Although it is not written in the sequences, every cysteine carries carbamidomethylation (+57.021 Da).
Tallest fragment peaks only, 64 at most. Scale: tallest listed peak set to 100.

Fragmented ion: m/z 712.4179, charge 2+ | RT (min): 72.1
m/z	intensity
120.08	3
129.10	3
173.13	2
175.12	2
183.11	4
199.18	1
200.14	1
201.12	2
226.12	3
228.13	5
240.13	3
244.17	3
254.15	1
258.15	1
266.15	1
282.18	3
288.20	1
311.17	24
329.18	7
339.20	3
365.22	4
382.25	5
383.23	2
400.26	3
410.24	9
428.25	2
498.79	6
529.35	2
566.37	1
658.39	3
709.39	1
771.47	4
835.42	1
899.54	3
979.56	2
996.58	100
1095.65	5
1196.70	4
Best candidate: AGVTVPQIEQILR
Match confidence: 0.99
Precursor error: +1.3 ppm; Matched intensity: 88%; Protein: Pyrroline-5-carboxylate reductase (SMACR_08891, A0A8S9A3Q4); Residues: 143-155; Taxon: Sordaria macrospora; Observed mass: 1422.821 Da; Termini: one end was not made by the enzyme
Marked peaks: y1 175.12, y2 288.20, y4 529.35, y5 658.39, y6 771.47, y7 899.54, y8 996.58, y8++ 498.79, y9 1095.65, y10 1196.70, b3 228.13, b4 329.18, b5 428.25, y8-NH3 979.56, b4-H2O 311.17, b5-H2O 410.24, a3 200.14, a5 400.26, internal VT-CO 173.13, internal VT-H2O 183.11, internal VT 201.12, internal PQ 226.12, internal GVT-H2O 240.13, internal GVT 258.15, internal PQI 339.20, internal PQIEQI 709.39

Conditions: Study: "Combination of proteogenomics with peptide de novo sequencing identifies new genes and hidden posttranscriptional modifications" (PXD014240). The sample is from Sordaria macrospora. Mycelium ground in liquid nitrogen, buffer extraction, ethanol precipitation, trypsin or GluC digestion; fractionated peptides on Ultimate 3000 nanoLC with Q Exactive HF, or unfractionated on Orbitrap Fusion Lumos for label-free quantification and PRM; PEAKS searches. Conditions of this sample: strain: R19027 (wild type); genotype: wild type; genome: PRJNA391581; material: mycelium; time: 7 days; medium: BMM liquid medium; method: trypsin digestion, pH 8. The proteins were cleaved with trypsin.